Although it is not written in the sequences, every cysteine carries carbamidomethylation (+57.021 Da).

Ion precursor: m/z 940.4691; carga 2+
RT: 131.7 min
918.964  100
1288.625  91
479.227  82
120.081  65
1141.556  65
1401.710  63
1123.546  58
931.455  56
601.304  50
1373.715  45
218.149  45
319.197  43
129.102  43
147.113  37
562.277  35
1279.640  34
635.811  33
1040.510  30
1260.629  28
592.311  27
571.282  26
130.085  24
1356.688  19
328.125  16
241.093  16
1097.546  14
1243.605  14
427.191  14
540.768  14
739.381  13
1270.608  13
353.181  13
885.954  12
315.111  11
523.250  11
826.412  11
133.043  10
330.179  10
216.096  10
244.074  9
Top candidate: [Carbamyl]-SQSVRPGADVTFICTAK - highly likely, 90%
Formula: C79H130N24O27S; Calculated monoisotopic mass: 1878.9258 Da; Precursor mass error: -1.1 ppm; Bonds covered: 9 of 16; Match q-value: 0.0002; Taxon: Homo sapiens; Precursor neutral mass: 1878.924 Da; Order taken from the database: S1-R5, P6-A8, D9-V10
Assignments:
immonium F	120.081
y1-H2O	129.102
y1-NH3	130.085
immonium C(cam)	133.043
y1	147.113
internal QS	216.096
y2	218.149
b2-H2O	241.093
y3	319.197
b3-H2O	328.125
b4-H2O	427.191
y4	479.227
b11-H2O++	562.277
b11++	571.282
y5	592.311
b5	601.304
b12-H2O++	635.811
y6	739.381
b8	826.412
precursor-H2O++	931.455
b10	1040.510
b11-H2O	1123.546
b11	1141.556
a12	1260.629
b12-H2O	1270.608
y12	1279.640
b12	1288.625
a13	1373.715
b13	1401.710

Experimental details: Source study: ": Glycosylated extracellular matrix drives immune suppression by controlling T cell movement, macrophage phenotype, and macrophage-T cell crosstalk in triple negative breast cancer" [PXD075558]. Sampled organism(s): Homo sapiens. ECM-focused proteomics of decellularized human triple-negative breast cancer tissue, including matched adjacent tissue. Proteolytic enzyme: trypsin. MS/MS acquired on Q Exactive.